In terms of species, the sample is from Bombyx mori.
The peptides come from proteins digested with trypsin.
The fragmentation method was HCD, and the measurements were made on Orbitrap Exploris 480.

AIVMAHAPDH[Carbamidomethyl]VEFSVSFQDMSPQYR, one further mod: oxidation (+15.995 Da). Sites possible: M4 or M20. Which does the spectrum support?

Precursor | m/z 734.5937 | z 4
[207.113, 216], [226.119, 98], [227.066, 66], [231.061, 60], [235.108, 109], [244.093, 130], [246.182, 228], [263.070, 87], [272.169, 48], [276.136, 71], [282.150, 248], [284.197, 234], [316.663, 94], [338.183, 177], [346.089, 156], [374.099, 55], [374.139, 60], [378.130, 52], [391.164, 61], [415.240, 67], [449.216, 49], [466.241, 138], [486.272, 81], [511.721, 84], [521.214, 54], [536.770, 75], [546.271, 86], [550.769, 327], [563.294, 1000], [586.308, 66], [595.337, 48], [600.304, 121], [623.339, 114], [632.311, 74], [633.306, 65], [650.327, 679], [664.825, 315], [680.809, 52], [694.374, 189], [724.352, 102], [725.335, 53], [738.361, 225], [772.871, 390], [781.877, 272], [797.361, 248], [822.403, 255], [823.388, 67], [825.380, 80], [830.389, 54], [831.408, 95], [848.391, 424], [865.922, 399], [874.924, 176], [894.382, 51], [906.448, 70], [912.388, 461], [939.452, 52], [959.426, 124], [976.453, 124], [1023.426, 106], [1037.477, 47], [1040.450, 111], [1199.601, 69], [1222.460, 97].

The modification is placed on M20, which gives AIVMAHAPDH[Carbamidomethyl]VEFSVSFQDM[Oxidation]SPQYR. Ion(s) b10^2 at 550.769, b12^2 at 664.825 and y7 at 912.388: match for M20, no match for M4.

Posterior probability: 0.85
Peak identities:
338.183: y2
466.241: y3
563.294: y4
282.150: y4^2
650.327: y5
797.361: y6
912.388: y7
1040.450: y8
284.197: b3
415.240: b4
486.272: b5
623.339: b6
694.374: b7
906.448: b9
550.769: b10^2
1199.601: b11
600.304: b11^2
664.825: b12^2
738.361: b13^2
781.877: b14^2
831.408: b15^2
874.924: b16^2
449.216: y3-NH3
546.271: y4-NH3
632.311: y5-H2O
633.306: y5-NH3
316.663: y5-H2O^2
848.391: y7-CH4SO
894.382: y7-H2O
976.453: y8-CH4SO
1023.426: y8-NH3
511.721: y8-H2O^2
772.871: b14-H2O^2
822.403: b15-H2O^2
865.922: b16-H2O^2
939.452: b17-H2O^2
595.337: a6
207.113: internal FS-CO
226.119: internal PQ
235.108: internal FS
244.093: internal QD
263.070: internal DM[Oxidation]
276.136: internal FQ
391.164: internal FQD